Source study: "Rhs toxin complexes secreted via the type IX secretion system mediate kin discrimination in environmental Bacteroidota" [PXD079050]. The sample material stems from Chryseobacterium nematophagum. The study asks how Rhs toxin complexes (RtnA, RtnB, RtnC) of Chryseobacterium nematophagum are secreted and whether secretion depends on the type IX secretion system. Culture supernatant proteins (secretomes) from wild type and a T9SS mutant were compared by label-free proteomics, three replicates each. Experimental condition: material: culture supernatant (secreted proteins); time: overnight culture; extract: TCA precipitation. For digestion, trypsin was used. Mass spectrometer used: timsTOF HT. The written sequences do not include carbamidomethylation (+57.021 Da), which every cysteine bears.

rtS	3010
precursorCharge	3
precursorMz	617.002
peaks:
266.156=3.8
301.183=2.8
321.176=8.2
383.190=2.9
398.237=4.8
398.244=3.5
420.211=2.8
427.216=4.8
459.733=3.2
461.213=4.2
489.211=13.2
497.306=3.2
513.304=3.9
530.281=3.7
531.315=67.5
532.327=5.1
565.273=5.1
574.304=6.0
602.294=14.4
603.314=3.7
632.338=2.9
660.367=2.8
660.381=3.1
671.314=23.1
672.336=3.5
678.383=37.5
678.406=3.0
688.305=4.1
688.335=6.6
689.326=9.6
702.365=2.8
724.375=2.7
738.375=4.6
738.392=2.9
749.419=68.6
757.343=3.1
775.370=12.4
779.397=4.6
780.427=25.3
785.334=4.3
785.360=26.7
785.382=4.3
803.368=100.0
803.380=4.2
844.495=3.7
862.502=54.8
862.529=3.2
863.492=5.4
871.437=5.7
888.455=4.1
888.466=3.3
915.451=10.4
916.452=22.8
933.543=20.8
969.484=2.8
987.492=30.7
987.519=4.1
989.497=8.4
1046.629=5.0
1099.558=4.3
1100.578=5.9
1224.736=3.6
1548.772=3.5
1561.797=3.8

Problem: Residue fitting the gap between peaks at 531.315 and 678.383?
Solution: The separation is 147.068, consistent with phenylalanine (F) at residue mass 147.068.

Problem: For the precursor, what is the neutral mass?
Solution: First m/z − 1.00728, then × 3: 1847.984 Da.

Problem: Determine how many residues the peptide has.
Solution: The peptide has 17 residues.

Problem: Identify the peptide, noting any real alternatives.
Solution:
- HSTYLSNIALAFPISSK	almost certain, 99%

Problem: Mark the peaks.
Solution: b7 = 803.368, y7 = 749.419, y5 = 531.315, y8 = 862.502, y6 = 678.383, b9 = 987.492, b7-H2O = 785.360, b6-H2O = 671.314, b8 = 916.452, y9 = 933.543, b5 = 602.294, b4 = 489.211, a7 = 775.370, b6 = 689.326, y3 = 321.176, a5 = 574.304, b10 = 1100.578, y10 = 1046.629, a4 = 461.213, a8 = 888.455, y5-H2O = 513.304, y8-H2O = 844.495, y6-H2O = 660.367, b9-H2O = 969.484

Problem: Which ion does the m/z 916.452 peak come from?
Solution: The m/z 916.452 peak is b8, meaning the first 8 residues (HSTYLSNI), charge 1+.

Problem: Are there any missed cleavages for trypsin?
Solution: No site was missed.

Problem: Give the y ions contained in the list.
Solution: y3, y5, y6, y7, y8, y9 and y10.